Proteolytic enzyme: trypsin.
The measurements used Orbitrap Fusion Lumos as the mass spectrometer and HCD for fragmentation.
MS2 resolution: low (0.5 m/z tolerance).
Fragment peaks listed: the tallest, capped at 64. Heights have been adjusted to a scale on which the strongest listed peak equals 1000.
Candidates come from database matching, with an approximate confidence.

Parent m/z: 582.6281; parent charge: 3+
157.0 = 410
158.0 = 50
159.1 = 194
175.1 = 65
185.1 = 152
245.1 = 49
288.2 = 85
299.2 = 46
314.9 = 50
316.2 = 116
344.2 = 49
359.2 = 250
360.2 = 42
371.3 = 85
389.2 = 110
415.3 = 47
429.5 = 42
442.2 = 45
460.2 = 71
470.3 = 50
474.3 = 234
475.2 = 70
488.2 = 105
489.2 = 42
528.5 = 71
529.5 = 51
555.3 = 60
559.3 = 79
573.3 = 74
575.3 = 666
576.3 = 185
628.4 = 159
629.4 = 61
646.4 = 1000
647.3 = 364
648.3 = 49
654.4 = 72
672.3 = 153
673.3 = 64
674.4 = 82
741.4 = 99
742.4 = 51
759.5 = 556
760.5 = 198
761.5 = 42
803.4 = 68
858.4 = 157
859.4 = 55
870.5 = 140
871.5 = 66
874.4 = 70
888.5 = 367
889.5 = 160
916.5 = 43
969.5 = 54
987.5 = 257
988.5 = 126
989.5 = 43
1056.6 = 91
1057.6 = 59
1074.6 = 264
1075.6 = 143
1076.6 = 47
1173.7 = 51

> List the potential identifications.
AIGSDEVWEIATDALR (prob. 0.99)

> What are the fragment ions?
ion	m/z
y6+	646.4
y5+	575.3
y7+	759.5
a2+ or y1-H2O+	157.0
y8+	888.5
y6+ M+1	647.3
y9+	1074.6
b9+	987.5
y3+	359.2
y4+	474.3
y7+ M+1	760.5
immonium W	159.1
y5+ M+1	576.3
y8+ M+1	889.5
y6-H2O+	628.4
b8+	858.4
b7+	672.3
b2+	185.1
y9+ M+1	1075.6
y8-H2O+	870.5
b9+ M+1	988.5
y7-H2O+	741.4
y9-H2O+	1056.6
y2+	288.2
b6+	573.3
b7-H2O+	654.4
y4+ M+1	475.2
y1+	175.1
b7+ M+1	673.3
b6-H2O+	555.3
y9-H2O+ M+1	1057.6
b8+ M+1	859.4
b9-H2O+	969.5
y10+	1173.7
y3+ M+1	360.2